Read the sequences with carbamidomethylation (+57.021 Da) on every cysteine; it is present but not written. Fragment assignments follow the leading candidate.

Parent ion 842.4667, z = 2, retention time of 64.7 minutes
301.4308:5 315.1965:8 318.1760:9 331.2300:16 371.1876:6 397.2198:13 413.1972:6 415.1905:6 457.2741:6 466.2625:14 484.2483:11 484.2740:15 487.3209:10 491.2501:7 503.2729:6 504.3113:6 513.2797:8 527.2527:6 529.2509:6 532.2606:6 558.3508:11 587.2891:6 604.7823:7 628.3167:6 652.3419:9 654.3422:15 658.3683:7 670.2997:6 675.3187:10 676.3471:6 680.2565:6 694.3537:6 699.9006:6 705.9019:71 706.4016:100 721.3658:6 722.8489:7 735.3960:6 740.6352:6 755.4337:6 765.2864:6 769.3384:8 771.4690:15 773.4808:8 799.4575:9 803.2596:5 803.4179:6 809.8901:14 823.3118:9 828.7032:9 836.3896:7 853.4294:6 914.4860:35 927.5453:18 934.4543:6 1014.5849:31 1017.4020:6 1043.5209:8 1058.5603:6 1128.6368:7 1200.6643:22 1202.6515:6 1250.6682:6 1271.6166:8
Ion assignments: y3 +ALK 331.2300, y5 +GV 487.3209, y6 +A 558.3508, y8 +NV 771.4690, y10 +GV 927.5453, y11 +S 1014.5849, y12 +W 1200.6643, y14++ +PL 705.9019, y15++ +V 755.4337, b4 371.1876, b5 +L 484.2740, b5-H2O 466.2625, b6-H2O 652.3419, int(PLW) 397.2198, int(PLWS) 484.2483, y14++ isotope 706.4016
Call: SSVPLWSGVNVAGVALK [very strong]
Modified residues: none | Error: -9.9 ppm | Intensity explained: 50% | Cleavages seen: 10 of 16 | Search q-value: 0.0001 | Neutral mass: 1682.919 Da

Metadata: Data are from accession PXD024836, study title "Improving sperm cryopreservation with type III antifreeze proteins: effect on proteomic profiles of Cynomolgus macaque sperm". Sample conditions: organism: Macaca fascicularis; material: sperm. Digest: trypsin. Instrument = timsTOF Pro.